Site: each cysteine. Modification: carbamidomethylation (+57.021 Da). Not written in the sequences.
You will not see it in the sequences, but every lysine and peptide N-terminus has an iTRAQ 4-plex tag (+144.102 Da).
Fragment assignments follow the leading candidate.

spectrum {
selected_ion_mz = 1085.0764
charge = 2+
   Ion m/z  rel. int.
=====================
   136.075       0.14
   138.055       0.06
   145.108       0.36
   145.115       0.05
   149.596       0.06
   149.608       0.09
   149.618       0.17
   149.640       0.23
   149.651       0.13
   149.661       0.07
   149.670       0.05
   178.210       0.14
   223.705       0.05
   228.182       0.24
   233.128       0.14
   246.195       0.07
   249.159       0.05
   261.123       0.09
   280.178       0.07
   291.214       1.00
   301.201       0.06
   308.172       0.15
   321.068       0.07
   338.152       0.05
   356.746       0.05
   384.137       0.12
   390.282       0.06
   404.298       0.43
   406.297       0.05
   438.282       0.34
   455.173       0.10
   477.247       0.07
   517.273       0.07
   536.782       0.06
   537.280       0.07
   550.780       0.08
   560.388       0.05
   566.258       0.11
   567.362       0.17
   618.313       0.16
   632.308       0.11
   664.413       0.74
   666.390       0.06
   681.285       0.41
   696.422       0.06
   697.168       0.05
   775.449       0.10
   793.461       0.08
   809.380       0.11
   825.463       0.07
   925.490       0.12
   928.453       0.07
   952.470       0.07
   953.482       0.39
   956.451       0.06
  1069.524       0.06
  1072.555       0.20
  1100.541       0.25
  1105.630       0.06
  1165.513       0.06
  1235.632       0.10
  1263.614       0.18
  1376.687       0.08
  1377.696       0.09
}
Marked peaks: 291.214 y1; 404.298 y2; 567.362 y3; 664.413 y4; 793.461 y5; 308.172 b1; 566.258 b3; 681.285 b4; 953.482 b5; 1100.541 b6; 550.780 b6 2+; 1263.614 b7; 632.308 b7 2+; 1376.687 b8; 775.449 y5-H2O; 280.178 a1; 925.490 a5; 1072.555 a6; 233.128 int(PY-CO); 261.123 int(PY); 517.273 int(EDK); 696.422 int(KFYL); 136.075 immonium Y; 145.108 cleaved tag; 1377.696 b8 13C
Rank 1: YEEDKFYLEPYLK (99%)
Molecular formula: C96[13C]9H153N18[15N]3O28
Calculated monoisotopic mass: 2168.1407 Da
Intensity explained: 61%
Bonds covered: 11 of 12
Protein's organism: Mus musculus
Measured neutral mass: 2168.138 Da
Residues whose order the peaks leave open: none

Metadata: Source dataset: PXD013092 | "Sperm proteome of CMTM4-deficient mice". The sample under study is from Mus musculus. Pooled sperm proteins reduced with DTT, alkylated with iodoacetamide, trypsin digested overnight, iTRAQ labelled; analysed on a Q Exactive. The sample: material: sperm; itraq mix: Cmtm4 knockout and wild type. Enzyme used for proteolysis: trypsin. MS instrument: Q Exactive.